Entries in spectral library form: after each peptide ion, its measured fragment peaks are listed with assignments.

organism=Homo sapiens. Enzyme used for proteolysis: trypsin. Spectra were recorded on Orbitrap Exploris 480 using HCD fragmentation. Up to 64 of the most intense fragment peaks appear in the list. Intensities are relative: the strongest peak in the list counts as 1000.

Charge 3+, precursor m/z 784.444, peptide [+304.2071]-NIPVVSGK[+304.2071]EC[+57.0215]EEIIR
110.07 (I=196),
120.08 (I=154),
136.08 (I=158),
138.05 (I=82),
169.13 (I=85) [PV-CO internal],
175.12 (I=467) [y1],
197.13 (I=92) [PV internal],
230.17 (I=340),
232.18 (I=111),
233.18 (I=168),
246.16 (I=80),
288.20 (I=79) [y2],
305.21 (I=236) [cleaved tag],
323.22 (I=490),
344.21 (I=78),
353.23 (I=115),
388.29 (I=76),
391.26 (I=77) [a1],
401.29 (I=135) [y3],
417.26 (I=99),
419.26 (I=752) [b1],
451.32 (I=231),
452.77 (I=150),
488.29 (I=77),
504.35 (I=291) [a2],
508.34 (I=121),
530.33 (I=136) [y4],
532.34 (I=673) [b2],
547.27 (I=104),
606.38 (I=63),
615.32 (I=98),
628.86 (I=76),
669.40 (I=61),
705.44 (I=62),
719.39 (I=64) [y9++],
720.42 (I=67),
728.46 (I=175) [b4],
762.90 (I=64) [y10++],
812.44 (I=151) [y11++],
819.40 (I=144) [y6],
827.53 (I=96) [b5],
910.50 (I=744) [y13++],
948.44 (I=116) [y7],
967.04 (I=157) [y14++],
976.02 (I=121) [b12++],
1032.57 (I=87) [b13++],
1061.58 (I=70),
1087.09 (I=87),
1087.59 (I=127),
1090.09 (I=67),
1093.54 (I=168),
1095.60 (I=356),
1096.10 (I=1000),
1098.61 (I=623),
1110.60 (I=69),
1437.77 (I=130) [y9],
1524.80 (I=237) [y10],
1623.87 (I=112) [y11],
1658.85 (I=60),
1659.85 (I=203),
1663.87 (I=105),
1664.87 (I=129),
1819.99 (I=319) [y13],
2031.05 (I=126)
Confidence: 99%

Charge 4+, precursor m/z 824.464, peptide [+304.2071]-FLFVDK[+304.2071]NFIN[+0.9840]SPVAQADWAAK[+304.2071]
110.07 (I=128),
120.08 (I=966) [Imm-F],
136.08 (I=329),
155.08 (I=239),
159.09 (I=846) [Imm-W],
169.13 (I=295) [PV-CO internal],
175.12 (I=168),
197.13 (I=180) [PV internal],
200.10 (I=135) [AQ internal],
230.17 (I=403),
233.18 (I=83),
242.11 (I=156),
277.22 (I=86),
293.12 (I=236),
305.21 (I=346) [cleaved tag],
311.13 (I=266),
323.22 (I=557),
376.25 (I=83),
388.29 (I=196),
396.22 (I=130) [PVAQ internal],
418.30 (I=178),
424.22 (I=146),
450.32 (I=89),
451.32 (I=1000) [y1],
452.28 (I=100) [b1],
482.77 (I=138),
483.28 (I=144) [y6++],
517.37 (I=151),
522.36 (I=947) [y2],
534.32 (I=86),
564.40 (I=107),
565.36 (I=100) [b2],
576.82 (I=281),
582.29 (I=134) [PVAQAD internal],
593.39 (I=653) [y3],
603.38 (I=83),
630.45 (I=218),
633.39 (I=388),
657.40 (I=119),
679.92 (I=118) [b6++],
712.43 (I=211) [b3],
736.94 (I=207) [b7++],
779.47 (I=158) [y4],
780.46 (I=181),
796.47 (I=108),
810.47 (I=523) [b8++],
811.50 (I=109) [b4],
866.51 (I=115),
867.02 (I=606) [b9++],
894.50 (I=158) [y5],
924.53 (I=300) [b10++],
926.53 (I=121) [b5],
959.04 (I=100) [b11-H2O++],
964.54 (I=111),
965.54 (I=180) [y6],
968.04 (I=581) [b11++],
982.55 (I=111),
1066.11 (I=181) [b13++],
1078.63 (I=103),
1101.63 (I=171) [b14++],
1152.64 (I=219),
1223.69 (I=161),
1224.70 (I=208),
3295.09 (I=85)
Confidence: 98%